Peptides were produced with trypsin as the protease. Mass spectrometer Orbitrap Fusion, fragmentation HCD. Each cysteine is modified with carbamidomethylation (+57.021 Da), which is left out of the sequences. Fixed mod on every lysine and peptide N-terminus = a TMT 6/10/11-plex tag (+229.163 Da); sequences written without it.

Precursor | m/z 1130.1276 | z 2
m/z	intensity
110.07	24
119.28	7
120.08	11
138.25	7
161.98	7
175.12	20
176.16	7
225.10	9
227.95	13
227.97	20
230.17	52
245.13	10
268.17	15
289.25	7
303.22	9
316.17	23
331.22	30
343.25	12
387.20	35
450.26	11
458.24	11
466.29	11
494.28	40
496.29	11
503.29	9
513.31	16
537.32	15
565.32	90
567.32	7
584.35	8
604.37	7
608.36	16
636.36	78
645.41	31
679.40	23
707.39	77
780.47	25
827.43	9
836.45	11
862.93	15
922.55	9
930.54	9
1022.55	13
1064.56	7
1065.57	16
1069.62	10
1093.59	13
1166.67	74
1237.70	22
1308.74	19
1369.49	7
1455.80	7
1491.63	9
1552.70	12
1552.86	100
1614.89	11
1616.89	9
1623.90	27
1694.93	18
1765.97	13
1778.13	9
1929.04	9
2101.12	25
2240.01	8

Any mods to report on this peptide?
No, none to report.

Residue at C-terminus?
Arginine (R).

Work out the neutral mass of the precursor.
Using (m/z − 1.00728) × 2, the mass is 2258.241 Da.

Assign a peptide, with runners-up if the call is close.
* TYAAAPFAAPFAAPVAPVAAR - near certain, 99%

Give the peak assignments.
120.08 -> imm F, 175.12 -> y(1), 230.17 -> tag ion, 245.13 -> int(PF), 268.17 -> int(APV), 303.22 -> a(1), 316.17 -> int(APF), 331.22 -> b(1), 387.20 -> int(AAPF), 466.29 -> a(2), 494.28 -> b(2), 496.29 -> y(5)-NH3, 513.31 -> y(5), 537.32 -> a(3), 565.32 -> b(3), 567.32 -> y(6)-NH3, 584.35 -> y(6), 608.36 -> a(4), 636.36 -> b(4), 679.40 -> a(5), 707.39 -> b(5), 780.47 -> y(8), 922.55 -> y(10), 1022.55 -> b(8), 1069.62 -> y(11), 1093.59 -> b(9), 1166.67 -> y(12), 1237.70 -> y(13), 1308.74 -> y(14), 1455.80 -> y(15), 1552.86 -> y(16), 1623.90 -> y(17), 1694.93 -> y(18), 1765.97 -> y(19), 1929.04 -> y(20)

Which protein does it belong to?
Cuticular protein 64Ad (Cpr64Ad, Q9VZF9), residues 79 to 99.